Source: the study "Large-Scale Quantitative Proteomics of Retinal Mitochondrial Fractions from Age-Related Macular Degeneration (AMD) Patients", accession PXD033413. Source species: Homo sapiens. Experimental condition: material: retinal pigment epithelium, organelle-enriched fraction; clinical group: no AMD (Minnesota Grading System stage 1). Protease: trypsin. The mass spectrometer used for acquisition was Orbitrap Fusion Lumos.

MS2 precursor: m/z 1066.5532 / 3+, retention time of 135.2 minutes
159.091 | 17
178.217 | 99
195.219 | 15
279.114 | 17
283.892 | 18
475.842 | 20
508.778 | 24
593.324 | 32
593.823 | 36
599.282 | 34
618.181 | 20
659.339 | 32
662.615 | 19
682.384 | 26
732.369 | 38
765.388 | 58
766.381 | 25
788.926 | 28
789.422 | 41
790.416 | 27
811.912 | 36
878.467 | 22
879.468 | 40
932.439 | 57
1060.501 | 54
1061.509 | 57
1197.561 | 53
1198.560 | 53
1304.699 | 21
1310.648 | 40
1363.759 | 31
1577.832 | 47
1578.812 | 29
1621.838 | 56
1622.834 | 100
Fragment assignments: 932.439 (y8); 1060.501 (y9 +Q); 1197.561 (y10 +H); 599.282 (y10^2); 1310.648 (y11 +L); 1621.838 (y14 +PTL); 765.388 (b7); 878.467 (b8 +L); 593.324 (b11^2 +HLG); 732.369 (b13^2 +MF); 788.926 (b14^2 +L); 879.468 (b16-NH3^2); 593.823 (b11^2 isotope); 789.422 (b14^2 isotope); 1061.509 (y9 isotope); 1198.560 (y10 isotope); 1622.834 (y14 isotope)
Best candidate: GRPEPLDLHLGMFLPTLLHQATAEQQER
Probability correct: 0.90
Lower-ranked matches: none in contention
Molecular formula: C141H225N41O42S
Theoretical neutral mass: 3196.6452 Da
Intensity explained: 61%
Bond coverage: 9 of 27
Observed mass: 3196.638 Da
Residues whose order the peaks leave open: G1-D7, H9-G11, M12-F13, P15-L17, A21-R28